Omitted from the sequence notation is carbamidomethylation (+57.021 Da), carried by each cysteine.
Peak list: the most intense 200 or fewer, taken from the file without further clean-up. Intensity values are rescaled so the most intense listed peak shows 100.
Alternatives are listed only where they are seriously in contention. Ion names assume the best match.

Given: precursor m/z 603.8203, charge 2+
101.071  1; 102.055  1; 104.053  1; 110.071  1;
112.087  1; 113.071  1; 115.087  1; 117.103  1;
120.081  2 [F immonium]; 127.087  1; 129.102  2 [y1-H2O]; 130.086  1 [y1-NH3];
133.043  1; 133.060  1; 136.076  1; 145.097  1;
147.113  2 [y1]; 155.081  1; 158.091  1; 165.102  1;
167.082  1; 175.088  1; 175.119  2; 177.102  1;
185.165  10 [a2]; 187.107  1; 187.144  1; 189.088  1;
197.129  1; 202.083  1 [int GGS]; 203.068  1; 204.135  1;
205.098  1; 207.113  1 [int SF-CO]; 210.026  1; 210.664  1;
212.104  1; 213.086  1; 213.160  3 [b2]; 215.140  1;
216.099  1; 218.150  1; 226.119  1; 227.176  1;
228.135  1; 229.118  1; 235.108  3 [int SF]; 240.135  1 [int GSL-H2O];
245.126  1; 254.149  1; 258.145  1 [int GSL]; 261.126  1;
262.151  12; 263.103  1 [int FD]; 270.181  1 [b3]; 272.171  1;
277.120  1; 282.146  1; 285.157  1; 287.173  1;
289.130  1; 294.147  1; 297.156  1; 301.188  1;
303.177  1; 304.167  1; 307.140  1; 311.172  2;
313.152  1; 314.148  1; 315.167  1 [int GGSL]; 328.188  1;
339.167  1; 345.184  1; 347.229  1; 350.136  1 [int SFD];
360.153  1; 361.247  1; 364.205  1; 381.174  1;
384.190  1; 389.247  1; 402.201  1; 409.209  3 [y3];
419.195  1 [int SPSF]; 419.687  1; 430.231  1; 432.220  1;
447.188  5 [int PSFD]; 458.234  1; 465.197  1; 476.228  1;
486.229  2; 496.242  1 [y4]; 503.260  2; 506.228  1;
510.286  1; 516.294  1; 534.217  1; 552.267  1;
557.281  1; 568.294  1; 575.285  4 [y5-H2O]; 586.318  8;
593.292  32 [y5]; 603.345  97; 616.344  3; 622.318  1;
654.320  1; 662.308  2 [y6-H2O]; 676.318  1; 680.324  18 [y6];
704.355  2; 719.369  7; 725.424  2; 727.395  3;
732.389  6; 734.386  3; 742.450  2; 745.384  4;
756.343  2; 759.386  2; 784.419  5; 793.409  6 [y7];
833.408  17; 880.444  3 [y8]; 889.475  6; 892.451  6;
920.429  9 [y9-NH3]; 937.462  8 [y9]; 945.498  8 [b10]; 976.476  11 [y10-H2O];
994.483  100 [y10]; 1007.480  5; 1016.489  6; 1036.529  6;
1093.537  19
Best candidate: LVGGSLSPSFDK, probability 99%
Calculated monoisotopic mass: 1205.6292 Da | Mass error: -2.6 ppm | Protein match: Translocon-associated protein subunit alpha (PPAR00522_LOCUS13544, A0A7S0V245) | Measured neutral mass: 1205.626 Da | Order not fixed by the main ion series: L1-V2

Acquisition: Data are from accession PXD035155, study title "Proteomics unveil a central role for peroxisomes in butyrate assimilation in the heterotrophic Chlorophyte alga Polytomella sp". Sampled organism(s): Polytomella sp. SAG 198.80. The sample: strain: SAG 198.80; material: cells; medium: HAP medium with acetate (1 gC/L); time: exponential growth phase. Digestion was done with trypsin. Source instrument: Q Exactive HF.